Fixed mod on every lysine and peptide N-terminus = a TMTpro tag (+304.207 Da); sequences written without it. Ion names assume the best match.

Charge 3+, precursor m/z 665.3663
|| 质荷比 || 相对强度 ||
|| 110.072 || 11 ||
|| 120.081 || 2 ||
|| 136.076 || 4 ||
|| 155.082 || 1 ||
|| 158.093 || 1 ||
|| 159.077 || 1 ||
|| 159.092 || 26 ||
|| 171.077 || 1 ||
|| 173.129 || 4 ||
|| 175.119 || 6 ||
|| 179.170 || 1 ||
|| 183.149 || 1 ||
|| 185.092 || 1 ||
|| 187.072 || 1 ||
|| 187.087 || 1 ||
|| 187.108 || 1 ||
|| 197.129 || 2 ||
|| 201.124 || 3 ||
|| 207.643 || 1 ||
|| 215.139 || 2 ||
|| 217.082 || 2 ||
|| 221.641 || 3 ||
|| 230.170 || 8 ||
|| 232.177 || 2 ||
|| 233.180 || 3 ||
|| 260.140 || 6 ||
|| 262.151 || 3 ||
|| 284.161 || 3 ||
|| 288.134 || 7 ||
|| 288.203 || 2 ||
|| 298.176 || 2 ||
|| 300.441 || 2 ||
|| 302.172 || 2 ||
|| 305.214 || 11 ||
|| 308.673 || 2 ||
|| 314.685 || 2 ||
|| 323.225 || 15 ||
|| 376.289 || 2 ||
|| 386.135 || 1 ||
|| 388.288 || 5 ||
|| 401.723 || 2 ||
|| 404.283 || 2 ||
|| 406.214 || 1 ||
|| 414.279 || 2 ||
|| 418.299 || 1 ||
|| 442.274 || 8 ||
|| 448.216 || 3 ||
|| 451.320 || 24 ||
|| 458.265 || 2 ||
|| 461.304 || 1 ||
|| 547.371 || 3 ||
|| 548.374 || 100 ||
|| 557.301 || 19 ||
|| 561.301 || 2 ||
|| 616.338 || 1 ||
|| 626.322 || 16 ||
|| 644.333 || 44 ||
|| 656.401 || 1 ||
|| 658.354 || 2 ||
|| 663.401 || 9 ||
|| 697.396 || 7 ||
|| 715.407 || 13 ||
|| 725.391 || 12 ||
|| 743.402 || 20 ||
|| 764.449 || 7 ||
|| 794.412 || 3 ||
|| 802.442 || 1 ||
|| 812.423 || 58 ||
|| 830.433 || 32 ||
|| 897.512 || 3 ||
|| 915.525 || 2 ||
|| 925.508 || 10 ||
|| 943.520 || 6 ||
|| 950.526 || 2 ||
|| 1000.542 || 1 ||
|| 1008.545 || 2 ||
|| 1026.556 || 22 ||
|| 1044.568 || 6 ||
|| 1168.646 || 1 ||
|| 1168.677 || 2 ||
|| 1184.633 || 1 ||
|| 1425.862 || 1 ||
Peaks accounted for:
451.32	y1
548.37	y2
663.40	y3
764.45	y4
950.53	y5
442.27	b1
221.64	b1 2+
557.30	b2
644.33	b3
743.40	b4
830.43	b5
943.52	b6
1044.57	b7
626.32	b3-H2O
725.39	b4-H2O
812.42	b5-H2O
925.51	b6-H2O
1026.56	b7-H2O
414.28	a1
616.34	a3
715.41	a4
802.44	a5
915.53	a6
173.13	internal-SL-CO
187.11	internal-SV
197.13	internal-LT-H2O
201.12	internal-SL
215.14	internal-LT
217.08	internal-TD
260.14	internal-TW-CO
284.16	internal-SLT-H2O
288.13	internal-TW
302.17	internal-SLT
110.07	imm H
159.09	imm W
305.21	whole tag
Call: HDSVSLTWTDPK
Match probability: 0.99
PTMs: only the fixed ones | Molecular formula: C77[13C]14H142N18[15N]4O27 | Calculated mass: 1993.0766 Da | Error: +0.2 ppm | Share of listed intensity explained: 81% | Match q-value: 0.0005 | From protein: Titin (TTN, Q8WZ42) | Residues: 21116-21127 | Species: Homo sapiens | Precursor neutral mass: 1993.077 Da

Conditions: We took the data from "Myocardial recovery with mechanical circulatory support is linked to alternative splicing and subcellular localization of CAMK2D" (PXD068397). Sample source (organism): Homo sapiens. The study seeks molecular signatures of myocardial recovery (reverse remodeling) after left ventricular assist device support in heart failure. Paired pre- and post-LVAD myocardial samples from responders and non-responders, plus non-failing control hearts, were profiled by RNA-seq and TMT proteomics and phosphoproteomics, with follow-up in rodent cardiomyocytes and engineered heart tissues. The digesting enzyme was trypsin. The instrument used was Q Exactive HF-X. The peak lists were processed by MaxQuant, which moves fragments of known charge to their 1+ m/z.